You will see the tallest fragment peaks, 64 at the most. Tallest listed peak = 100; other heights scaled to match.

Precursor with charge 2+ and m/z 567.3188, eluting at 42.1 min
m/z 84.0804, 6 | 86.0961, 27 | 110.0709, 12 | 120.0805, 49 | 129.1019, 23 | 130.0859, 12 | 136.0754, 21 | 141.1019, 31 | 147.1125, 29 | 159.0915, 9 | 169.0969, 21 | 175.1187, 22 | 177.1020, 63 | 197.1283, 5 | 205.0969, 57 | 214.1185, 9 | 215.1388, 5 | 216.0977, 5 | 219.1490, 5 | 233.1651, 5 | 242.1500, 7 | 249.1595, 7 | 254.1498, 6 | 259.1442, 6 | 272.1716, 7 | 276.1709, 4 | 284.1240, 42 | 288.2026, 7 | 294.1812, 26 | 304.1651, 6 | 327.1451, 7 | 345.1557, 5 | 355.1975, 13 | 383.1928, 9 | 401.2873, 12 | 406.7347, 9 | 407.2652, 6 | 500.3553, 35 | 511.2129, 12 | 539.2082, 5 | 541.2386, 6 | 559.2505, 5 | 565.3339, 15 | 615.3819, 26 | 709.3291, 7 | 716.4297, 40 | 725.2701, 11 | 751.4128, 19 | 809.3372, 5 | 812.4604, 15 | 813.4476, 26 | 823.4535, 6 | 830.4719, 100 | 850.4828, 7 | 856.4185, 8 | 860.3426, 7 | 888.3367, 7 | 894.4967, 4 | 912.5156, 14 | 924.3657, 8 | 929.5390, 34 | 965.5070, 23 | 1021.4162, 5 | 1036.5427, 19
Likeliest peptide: GFVNTDVLLR (confident)
Modifications: none
Chemical formula: C51H84N14O15
Calculated mass: 1132.6241 Da
Share of listed intensity explained: 53%
Backbone bonds with an ion: 8 of 9
Neutral mass: 1132.623 Da
Residues whose order the peaks leave open: G1-F2
Peak labels:
m/z 84.0804, 6 [none] | 86.0961, 27 [imm. L/I] | 110.0709, 12 [none] | 120.0805, 49 [imm. F] | 129.1019, 23 [none] | 130.0859, 12 [none] | 136.0754, 21 [none] | 141.1019, 31 [none] | 147.1125, 29 [none] | 159.0915, 9 [none] | 169.0969, 21 [none] | 175.1187, 22 [y1] | 177.1020, 63 [a2] | 197.1283, 5 [none] | 205.0969, 57 [b2] | 214.1185, 9 [VN internal] | 215.1388, 5 [none] | 216.0977, 5 [NT internal] | 219.1490, 5 [none] | 233.1651, 5 [none] | 242.1500, 7 [none] | 249.1595, 7 [none] | 254.1498, 6 [none] | 259.1442, 6 [none] | 272.1716, 7 [none] | 276.1709, 4 [a3] | 284.1240, 42 [none] | 288.2026, 7 [y2] | 294.1812, 26 [none] | 304.1651, 6 [b3] | 327.1451, 7 [none] | 345.1557, 5 [none] | 355.1975, 13 [none] | 383.1928, 9 [none] | 401.2873, 12 [y3] | 406.7347, 9 [y7-H2O 2+] | 407.2652, 6 [none] | 500.3553, 35 [y4] | 511.2129, 12 [none] | 539.2082, 5 [none] | 541.2386, 6 [none] | 559.2505, 5 [none] | 565.3339, 15 [none] | 615.3819, 26 [y5] | 709.3291, 7 [none] | 716.4297, 40 [y6] | 725.2701, 11 [none] | 751.4128, 19 [none] | 809.3372, 5 [none] | 812.4604, 15 [y7-H2O] | 813.4476, 26 [y7-NH3] | 823.4535, 6 [none] | 830.4719, 100 [y7] | 850.4828, 7 [none] | 856.4185, 8 [none] | 860.3426, 7 [none] | 888.3367, 7 [none] | 894.4967, 4 [none] | 912.5156, 14 [y8-NH3] | 924.3657, 8 [none] | 929.5390, 34 [y8] | 965.5070, 23 [none] | 1021.4162, 5 [none] | 1036.5427, 19 [none]

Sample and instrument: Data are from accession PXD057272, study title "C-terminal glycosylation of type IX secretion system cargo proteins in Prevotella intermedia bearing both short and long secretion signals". The biological material was derived from Prevotella intermedia ATCC 25611 = DSM 20706. Sample conditions: strain: ATCC 25611; medium: brain-heart infusion and tryptic soy broth with hemin, vitamin K and cysteine; time: 24 h growth. Proteins were subjected to digestion with trypsin. Spectra from Orbitrap Fusion Lumos.